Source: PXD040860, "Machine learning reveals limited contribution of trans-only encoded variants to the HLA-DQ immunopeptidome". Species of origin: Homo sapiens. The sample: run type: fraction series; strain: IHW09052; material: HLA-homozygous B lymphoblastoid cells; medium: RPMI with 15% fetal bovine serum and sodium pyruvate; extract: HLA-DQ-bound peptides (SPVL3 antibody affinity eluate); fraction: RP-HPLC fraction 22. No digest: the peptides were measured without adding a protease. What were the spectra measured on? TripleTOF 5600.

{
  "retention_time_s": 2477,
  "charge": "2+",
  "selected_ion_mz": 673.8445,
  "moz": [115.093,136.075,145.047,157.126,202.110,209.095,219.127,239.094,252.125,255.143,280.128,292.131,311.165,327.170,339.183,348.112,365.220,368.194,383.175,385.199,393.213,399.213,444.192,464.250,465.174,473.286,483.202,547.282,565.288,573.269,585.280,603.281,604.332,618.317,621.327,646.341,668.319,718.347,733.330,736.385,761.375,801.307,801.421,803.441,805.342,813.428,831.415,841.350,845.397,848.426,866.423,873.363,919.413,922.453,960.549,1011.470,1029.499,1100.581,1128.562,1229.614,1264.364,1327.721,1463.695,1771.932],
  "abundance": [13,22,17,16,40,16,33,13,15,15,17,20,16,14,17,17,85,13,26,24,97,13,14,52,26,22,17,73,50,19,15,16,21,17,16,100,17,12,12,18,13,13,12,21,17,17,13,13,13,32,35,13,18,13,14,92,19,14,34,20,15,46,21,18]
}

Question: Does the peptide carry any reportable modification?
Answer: Yes, this peptide carries cyclisation to pyroglutamate on the N-terminus.

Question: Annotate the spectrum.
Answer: 136.075: Imm-Y | 209.095: b2 | 280.128: b3 | 365.220: a4 | 393.213: b4 | 464.250: b5 | 547.282: b6-18 | 565.288: b6 | 761.375: b8-18 | 848.426: b9-18 | 866.423: b9 | 1011.470: b10-18 | 1029.499: b10 | 1128.562: b11

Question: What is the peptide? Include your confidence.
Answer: [Gln->pyro-Glu]-QPAIATVDSYVIS
How sure: 99%
Not ruled out: none found